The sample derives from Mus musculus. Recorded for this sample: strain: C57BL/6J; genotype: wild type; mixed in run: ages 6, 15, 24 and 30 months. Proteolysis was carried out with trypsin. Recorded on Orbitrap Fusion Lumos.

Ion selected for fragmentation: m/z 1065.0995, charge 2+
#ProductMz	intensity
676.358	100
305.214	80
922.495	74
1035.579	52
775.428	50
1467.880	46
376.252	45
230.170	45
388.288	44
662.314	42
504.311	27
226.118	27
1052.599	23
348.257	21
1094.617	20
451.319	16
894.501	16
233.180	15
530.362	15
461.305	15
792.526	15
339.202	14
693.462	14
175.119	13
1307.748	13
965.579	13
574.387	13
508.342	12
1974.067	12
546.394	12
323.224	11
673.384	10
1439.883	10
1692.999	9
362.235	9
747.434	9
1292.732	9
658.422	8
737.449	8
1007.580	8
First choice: [TMTpro]-AQGDVFIK[TMTpro]PQLW[Dioxidation]S 0.85
PTMs: a TMTpro tag on the N-terminus, a TMTpro tag on K8 and dioxidation on W12
Theoretical neutral mass: 2128.1814 Da
Precursor mass error: +1.4 ppm
Matched intensity: 72%
Bonds covered: 8 of 12
Protein's organism: Mus musculus
Precursor neutral mass: 2128.184 Da
Order taken from the database: G3-D4, P9-Q10, L11-S13
Matched peaks:
mz,ion
226.118,PQ internal
305.214,intact tag
339.202,PQL internal
348.257,a1+
376.252,b1+
504.311,b2+
530.362,K[TMTpro]P internal
546.394,IK[TMTpro] internal
658.422,K[TMTpro]PQ internal
662.314,y5+
676.358,b4+
693.462,FIK[TMTpro] internal
747.434,a5+
775.428,b5+
792.526,VFIK[TMTpro] internal
894.501,a6+
922.495,b6+
1007.580,a7+
1035.579,b7+
1094.617,y6+
1439.883,a8+
1467.880,b8+
1692.999,b10+